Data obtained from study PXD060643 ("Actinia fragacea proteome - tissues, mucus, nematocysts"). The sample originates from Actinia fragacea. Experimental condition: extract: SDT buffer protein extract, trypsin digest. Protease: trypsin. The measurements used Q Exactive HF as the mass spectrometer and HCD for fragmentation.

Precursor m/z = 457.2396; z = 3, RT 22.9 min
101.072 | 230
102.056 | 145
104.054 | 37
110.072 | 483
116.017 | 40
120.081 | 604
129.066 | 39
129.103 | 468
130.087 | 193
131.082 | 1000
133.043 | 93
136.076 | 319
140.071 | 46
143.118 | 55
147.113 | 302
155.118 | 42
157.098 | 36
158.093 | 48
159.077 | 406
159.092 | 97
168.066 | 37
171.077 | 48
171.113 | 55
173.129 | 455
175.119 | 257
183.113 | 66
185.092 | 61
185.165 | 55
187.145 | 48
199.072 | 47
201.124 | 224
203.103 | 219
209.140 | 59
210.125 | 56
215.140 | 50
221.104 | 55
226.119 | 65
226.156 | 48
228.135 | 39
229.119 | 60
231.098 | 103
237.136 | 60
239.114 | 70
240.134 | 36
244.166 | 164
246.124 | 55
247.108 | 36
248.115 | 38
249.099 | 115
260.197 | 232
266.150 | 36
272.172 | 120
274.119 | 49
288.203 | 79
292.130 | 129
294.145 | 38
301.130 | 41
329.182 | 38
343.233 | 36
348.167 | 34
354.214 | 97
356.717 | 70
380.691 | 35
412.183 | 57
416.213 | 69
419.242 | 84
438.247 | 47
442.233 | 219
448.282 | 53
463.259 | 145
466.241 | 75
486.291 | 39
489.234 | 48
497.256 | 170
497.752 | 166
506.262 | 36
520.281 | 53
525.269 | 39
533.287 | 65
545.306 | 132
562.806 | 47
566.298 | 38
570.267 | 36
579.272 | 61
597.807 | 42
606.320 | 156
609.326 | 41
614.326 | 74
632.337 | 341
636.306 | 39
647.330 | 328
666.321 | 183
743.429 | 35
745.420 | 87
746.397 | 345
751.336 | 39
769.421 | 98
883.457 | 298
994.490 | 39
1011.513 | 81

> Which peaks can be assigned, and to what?
175.119: y1 +R
288.203: y2 +I
419.242: y3 +M
210.125: y3++
533.287: y4 +N
647.330: y5 +N
746.397: y6 +V
883.457: y7 +H
442.233: y7++
1011.513: y8 +Q
506.262: y8++
562.806: y9++ +L
606.320: y10++ +S
159.077: b2 +SA
158.093: y1-NH3
994.490: y8-NH3
497.752: y8-NH3++
597.807: y10-NH3++
131.082: a2
329.182: internal SLQ
466.241: internal SLQH
101.072: immonium Q
104.054: immonium M
110.072: immonium H

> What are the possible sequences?
SASLQHVNNMIR
Reliability: 0.99

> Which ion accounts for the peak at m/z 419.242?
Ion: y3. m/z: 419.242. Corresponds to the last 3 residues (MIR), charge 1+.

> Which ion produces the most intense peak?
m/z 131.082 is due to a2, that is, the first 2 residues (SA), charge 1+, minus CO.

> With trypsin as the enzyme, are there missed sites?
No missed cleavages.

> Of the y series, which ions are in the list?
y1, y2, y3, y4, y5, y6, y7, y8, y9 and y10.